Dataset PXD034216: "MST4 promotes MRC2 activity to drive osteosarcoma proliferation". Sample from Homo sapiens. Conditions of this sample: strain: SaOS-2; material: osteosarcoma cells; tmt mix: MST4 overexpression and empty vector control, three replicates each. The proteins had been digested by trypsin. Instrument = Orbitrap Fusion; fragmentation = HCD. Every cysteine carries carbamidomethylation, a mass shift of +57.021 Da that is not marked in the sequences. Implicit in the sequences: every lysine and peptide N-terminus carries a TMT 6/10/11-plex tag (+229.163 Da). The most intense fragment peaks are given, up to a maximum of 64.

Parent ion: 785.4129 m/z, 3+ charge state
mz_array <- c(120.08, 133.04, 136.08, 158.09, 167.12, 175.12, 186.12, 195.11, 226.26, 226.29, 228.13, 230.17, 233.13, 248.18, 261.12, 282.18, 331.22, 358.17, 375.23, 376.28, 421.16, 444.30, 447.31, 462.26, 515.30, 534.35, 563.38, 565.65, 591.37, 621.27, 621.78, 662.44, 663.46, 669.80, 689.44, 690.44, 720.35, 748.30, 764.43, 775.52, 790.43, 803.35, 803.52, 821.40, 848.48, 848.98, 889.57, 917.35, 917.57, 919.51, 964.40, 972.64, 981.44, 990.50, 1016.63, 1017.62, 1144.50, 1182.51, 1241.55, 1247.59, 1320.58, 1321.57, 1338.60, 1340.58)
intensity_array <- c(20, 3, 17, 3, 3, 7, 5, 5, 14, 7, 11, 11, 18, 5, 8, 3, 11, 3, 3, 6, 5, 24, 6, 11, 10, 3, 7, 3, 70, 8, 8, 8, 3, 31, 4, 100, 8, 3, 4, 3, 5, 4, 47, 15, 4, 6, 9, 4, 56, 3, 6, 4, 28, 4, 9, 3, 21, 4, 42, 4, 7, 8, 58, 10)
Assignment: TLFVLNVPPYCTEESLSR, probability 99%
Mods: only the fixed ones; Calculated monoisotopic mass: 2353.2191 Da; Precursor error: -0.9 ppm; Cleavages seen: 15 of 17; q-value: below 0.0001; From protein: Ribosomal RNA-processing protein 7 homolog A (RRP7A, Q9Y3A4); Taxon: Homo sapiens; Observed mass: 2353.217 Da
Fragment matches: 690.44 (b4) | 591.37 (b3) | 1338.60 (y11) | 917.57 (b6) | 803.52 (b5) | 1241.55 (y10) | 669.80 (y11^2) | 981.44 (y8) | 444.30 (b2) | 1144.50 (y9) | 120.08 (immonium F) | 233.13 (PY-CO internal) | 136.08 (immonium Y) | 821.40 (y7) | 230.17 (intact tag) | 228.13 (LN internal) | 462.26 (y4) | 331.22 (b1) | 889.57 (a6) | 1016.63 (b7) | 621.78 (y10^2 isotope) | 720.35 (y6) | 261.12 (PY internal) | 621.27 (y10^2) | 1321.57 (y11-NH3) | 175.12 (y1) | 1320.58 (y11-H2O) | 563.38 (a3) | 964.40 (y8-NH3) | 195.11 (PP internal) | 421.16 (PYC internal) | 748.30 (PPYCTE internal) | 133.04 (immonium C(cam)) | 775.52 (a5) | 158.09 (y1-NH3) | 375.23 (y3) | 358.17 (PPY internal) | 167.12 (PP-CO internal)